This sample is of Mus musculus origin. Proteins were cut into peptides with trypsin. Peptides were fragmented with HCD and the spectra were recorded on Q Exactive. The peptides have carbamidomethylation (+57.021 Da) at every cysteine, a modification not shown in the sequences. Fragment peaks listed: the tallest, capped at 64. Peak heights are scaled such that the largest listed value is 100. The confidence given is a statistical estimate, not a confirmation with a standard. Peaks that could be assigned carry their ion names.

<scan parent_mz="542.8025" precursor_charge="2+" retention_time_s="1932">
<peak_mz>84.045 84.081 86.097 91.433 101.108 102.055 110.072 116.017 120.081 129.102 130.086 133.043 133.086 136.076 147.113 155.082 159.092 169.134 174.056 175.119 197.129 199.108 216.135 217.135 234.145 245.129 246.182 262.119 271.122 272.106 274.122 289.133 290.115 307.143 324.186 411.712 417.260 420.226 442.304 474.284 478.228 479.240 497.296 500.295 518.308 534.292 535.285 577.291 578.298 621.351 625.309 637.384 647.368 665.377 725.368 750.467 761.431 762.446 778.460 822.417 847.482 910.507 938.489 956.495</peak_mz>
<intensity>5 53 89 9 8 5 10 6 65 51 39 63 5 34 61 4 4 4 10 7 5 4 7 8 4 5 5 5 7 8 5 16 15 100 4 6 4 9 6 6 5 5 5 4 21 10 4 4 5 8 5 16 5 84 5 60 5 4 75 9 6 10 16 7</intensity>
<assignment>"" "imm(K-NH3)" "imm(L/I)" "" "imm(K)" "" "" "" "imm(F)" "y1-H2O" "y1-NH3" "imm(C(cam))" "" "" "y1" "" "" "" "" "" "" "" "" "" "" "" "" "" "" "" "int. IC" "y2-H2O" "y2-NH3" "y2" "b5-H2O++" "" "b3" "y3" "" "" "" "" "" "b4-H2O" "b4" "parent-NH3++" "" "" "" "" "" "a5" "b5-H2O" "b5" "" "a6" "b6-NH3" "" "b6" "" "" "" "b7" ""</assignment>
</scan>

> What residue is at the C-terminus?
It is lysine (K).

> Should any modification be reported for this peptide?
No modifications to list.

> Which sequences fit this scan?
RIFTFICK (99%)

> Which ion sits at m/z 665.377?
m/z 665.377 is b5: the first 5 residues (RIFTF), charge 1+.

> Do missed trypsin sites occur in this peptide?
The peptide has 1, after R1.

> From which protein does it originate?
PTB domain-containing engulfment adapter protein 1 (Gulp1, Q8K2A1), residues 109 to 116.

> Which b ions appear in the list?
b3, b4, b5, b6 and b7.